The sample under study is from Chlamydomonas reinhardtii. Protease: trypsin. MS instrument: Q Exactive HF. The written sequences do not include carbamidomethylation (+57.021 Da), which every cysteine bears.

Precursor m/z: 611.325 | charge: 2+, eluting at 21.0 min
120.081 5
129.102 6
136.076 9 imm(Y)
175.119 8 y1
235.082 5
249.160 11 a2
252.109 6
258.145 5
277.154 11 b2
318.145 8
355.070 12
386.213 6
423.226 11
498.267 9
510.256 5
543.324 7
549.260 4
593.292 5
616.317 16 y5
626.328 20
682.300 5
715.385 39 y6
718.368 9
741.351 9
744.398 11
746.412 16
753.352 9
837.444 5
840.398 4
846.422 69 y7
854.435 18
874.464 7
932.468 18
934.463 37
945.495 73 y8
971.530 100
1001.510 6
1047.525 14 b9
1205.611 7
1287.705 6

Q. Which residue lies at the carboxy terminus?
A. Arginine (R).

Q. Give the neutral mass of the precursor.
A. 1220.635 Da, from (m/z − 1.00728) × 2.

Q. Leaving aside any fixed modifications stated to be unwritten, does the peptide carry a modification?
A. No reportable modification.

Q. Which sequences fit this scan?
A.
  YLVMVQQNAR (99%)

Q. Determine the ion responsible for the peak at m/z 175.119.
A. At m/z 175.119 the ion is y1, which denotes the last residue (R), charge 1+.

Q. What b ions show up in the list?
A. b2 and b9.

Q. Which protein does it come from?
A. Large ribosomal subunit protein uL4c (CHLRE_11g479500v5, Q84U22), residues 62 to 71.